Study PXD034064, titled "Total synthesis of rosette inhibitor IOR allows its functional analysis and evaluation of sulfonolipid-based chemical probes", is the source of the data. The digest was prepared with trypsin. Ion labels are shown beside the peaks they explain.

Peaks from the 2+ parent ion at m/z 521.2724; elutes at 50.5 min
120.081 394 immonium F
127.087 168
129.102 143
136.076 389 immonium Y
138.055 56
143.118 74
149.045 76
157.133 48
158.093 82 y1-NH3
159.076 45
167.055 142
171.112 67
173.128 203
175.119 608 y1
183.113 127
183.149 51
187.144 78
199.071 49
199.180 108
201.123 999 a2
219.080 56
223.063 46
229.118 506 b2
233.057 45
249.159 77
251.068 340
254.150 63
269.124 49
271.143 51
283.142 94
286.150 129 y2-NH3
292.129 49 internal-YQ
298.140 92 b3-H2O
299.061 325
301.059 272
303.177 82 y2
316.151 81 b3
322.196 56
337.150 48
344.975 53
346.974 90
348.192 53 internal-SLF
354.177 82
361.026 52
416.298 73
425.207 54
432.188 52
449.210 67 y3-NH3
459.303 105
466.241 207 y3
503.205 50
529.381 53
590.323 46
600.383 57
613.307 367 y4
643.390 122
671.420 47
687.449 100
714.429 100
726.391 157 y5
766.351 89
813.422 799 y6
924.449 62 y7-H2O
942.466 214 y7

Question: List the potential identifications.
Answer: VESLFYQR
Est. probability: 99%

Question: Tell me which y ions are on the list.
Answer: y1, y2, y3, y4, y5, y6 and y7.

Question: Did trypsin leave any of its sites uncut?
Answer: It has none.

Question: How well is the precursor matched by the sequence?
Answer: m/z calculated: 521.2718. Resulting error: +1.1 ppm.